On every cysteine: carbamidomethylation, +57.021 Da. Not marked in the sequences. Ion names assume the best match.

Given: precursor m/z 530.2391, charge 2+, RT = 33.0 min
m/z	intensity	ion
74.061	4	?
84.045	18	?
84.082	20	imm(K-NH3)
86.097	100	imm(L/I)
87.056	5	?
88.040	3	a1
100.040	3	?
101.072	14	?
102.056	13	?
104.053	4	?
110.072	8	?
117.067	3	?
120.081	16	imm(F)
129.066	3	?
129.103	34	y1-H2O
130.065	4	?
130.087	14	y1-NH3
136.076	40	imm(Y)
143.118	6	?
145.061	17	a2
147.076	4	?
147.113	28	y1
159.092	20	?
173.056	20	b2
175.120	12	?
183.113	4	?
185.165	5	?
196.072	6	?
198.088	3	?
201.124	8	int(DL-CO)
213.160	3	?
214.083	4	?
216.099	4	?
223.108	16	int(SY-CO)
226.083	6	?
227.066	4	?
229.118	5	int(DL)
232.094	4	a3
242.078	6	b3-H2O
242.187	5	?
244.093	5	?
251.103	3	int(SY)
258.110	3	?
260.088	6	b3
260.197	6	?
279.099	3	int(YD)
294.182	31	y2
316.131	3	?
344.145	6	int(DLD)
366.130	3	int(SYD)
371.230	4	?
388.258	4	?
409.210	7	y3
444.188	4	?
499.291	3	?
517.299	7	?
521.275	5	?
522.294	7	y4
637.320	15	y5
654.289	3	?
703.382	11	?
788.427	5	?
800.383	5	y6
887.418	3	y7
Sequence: DGSYDLDFK
Chance of being right: 99%
Error: +7.5 ppm
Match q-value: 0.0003
Measured neutral mass: 1058.464 Da

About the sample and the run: Digestion: trypsin. Instrument used: Q Exactive HF.